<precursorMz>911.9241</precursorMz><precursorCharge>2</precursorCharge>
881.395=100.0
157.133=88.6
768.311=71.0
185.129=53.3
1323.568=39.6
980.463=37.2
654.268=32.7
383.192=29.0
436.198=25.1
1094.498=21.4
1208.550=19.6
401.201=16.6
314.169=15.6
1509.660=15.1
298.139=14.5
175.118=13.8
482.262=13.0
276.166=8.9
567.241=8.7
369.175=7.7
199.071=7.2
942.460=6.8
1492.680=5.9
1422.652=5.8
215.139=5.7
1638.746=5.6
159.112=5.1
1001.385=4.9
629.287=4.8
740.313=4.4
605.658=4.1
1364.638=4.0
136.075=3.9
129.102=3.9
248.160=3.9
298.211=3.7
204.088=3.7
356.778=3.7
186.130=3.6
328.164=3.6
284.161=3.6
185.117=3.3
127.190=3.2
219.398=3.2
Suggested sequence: AIESVDNNVINSMC(cam)TR [high]
Monoisotopic mass: 1821.8349 Da; Cleavages seen: 14 of 15; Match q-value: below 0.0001; Source protein: Flavin-containing monooxygenase (TRIADDRAFT_29160, B3S5B6); Position in protein: 481-496; Residues the ladder does not order: A1-I2
Assigned peaks: 175.118 = y1, 276.166 = y2, 436.198 = y3, 567.241 = y4, 654.268 = y5, 768.311 = y6, 881.395 = y7, 980.463 = y8, 1094.498 = y9, 1208.550 = y10, 1323.568 = y11, 1422.652 = y12, 1509.660 = y13, 1638.746 = y14, 185.129 = b2, 314.169 = b3, 401.201 = b4, 942.460 = b9, 383.192 = b4-H2O, 482.262 = b5-H2O, 157.133 = a2, 186.130 = b2 isotope

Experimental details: The sample was prepared from Trichoplax sp. H2. Experimental condition: material: whole animals. Proteolysis was carried out with trypsin. Spectra from Q Exactive, fragmentation method HCD.